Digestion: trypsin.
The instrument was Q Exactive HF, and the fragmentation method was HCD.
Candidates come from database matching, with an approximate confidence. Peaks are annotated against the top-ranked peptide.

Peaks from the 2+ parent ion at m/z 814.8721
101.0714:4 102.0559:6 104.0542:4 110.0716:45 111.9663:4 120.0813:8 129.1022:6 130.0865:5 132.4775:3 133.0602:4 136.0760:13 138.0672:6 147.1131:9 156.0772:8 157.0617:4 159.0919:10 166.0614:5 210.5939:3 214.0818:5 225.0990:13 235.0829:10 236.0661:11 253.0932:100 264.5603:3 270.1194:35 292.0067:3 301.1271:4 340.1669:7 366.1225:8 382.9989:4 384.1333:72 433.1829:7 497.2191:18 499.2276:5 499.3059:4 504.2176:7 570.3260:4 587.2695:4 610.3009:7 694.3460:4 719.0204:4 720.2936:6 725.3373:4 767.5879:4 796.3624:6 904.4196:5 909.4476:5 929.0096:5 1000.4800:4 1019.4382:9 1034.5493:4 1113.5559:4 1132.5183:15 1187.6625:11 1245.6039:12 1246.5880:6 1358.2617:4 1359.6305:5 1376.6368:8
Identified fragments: y1 +N = 133.0602; y2 +H = 270.1194; y3 +Y = 433.1829; y4 +A = 504.2176; y6 +TD = 720.2936; y8 +AL = 904.4196; y9 +D = 1019.4382; y10 +L = 1132.5183; y11 +I = 1245.6039; y12 +M = 1376.6368; b2 +DH = 253.0932; b3 +M = 384.1333; b4 +I = 497.2191; b5 +L = 610.3009; b6 +D = 725.3373; b7 +A = 796.3624; b8 +L = 909.4476; b12 = 1359.6305; b2-H2O = 235.0829; b3-H2O = 366.1225; a2 = 225.0990; internal YH = 301.1271; imm. M = 104.0542; imm. H = 110.0716; imm. Y = 136.0760
Suggested sequence: DHMILDALTDAYHN, probability 99%
Error: -0.3 ppm; Share of listed intensity explained: 70%; Bonds covered: 11 of 13; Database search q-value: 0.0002; Measured neutral mass: 1627.730 Da; Cleavage: one end was not made by the enzyme; Stretches of unproven order: D1-H2, T9-D10